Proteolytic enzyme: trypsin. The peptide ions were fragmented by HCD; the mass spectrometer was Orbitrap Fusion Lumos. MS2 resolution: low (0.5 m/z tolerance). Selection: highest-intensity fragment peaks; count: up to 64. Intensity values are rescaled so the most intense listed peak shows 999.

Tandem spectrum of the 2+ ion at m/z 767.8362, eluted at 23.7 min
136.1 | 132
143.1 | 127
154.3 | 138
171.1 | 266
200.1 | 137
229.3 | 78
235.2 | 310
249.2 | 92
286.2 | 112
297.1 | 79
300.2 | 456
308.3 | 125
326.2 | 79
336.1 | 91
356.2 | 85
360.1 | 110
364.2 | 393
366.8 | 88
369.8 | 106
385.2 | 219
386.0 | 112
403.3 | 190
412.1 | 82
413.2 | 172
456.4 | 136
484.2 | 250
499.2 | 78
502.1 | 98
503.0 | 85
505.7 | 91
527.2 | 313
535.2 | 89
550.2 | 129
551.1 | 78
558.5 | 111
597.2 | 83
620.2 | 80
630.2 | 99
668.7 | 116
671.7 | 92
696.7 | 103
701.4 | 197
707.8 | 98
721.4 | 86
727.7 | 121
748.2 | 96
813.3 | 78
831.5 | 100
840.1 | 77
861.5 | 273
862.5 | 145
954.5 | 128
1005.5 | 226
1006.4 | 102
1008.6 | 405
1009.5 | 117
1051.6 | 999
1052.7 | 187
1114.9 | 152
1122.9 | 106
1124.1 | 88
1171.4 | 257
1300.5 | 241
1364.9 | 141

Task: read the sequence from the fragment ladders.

A precursor at m/z 767.8362 with charge 2+ means a neutral mass of 1533.658 Da.

We read the y series from the C-terminus, starting from water plus a proton (19.018):
y ion 403.3: +384.3 = residues not identified by this step
y ion 502.1: +98.8 = V
y ion 630.2: +128.1 = K/Q
y ion 701.4: +71.2 = A
y ion 861.5: +160.1 = C(+57.02)
y ion 1008.6: +147.1 = F
y ion 1171.4: +162.8 = Y
y ion 1300.5: +129.1 = E
Final y -> MH+: 234.2 = perhaps A + Y, or F + S, or H + P, or M(+15.99) + S (order unknown)

The b ions, taken from the N-terminus, build up from a proton (1.007):
b2 235.2: +234.2 = perhaps A + Y, or F + S, or H + P, or M(+15.99) + S (order unknown)
b3 364.2: +129.0 = E
b4 527.2: +163.0 = Y

Together the steps give [234.2 Da]EYFC[+57.0215]A(K/Q)V[384.3 Da], with each open stretch written as its mass.

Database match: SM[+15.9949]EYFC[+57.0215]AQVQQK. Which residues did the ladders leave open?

- SM[+15.9949]: calculated 234.067, observed 234.2
- QQK: calculated 384.212, observed 384.3
Total: 1533.659 Da calculated, 1533.658 Da from the precursor.

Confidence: very high
Matched peaks: 1008.6 is y8; 364.2 is b3; 527.2 is b4; 235.2 is b2; 861.5 is y7; 1171.4 is y9; 484.2 is y4-H2O; 1300.5 is y10; 385.2 is y3-H2O; 701.4 is y6; 403.3 is y3; 862.5 is y7 13C; 136.1 is imm(Y); 1009.5 is y8 13C; 630.2 is y5; 502.1 is y4; 336.1 is a3; 499.2 is a4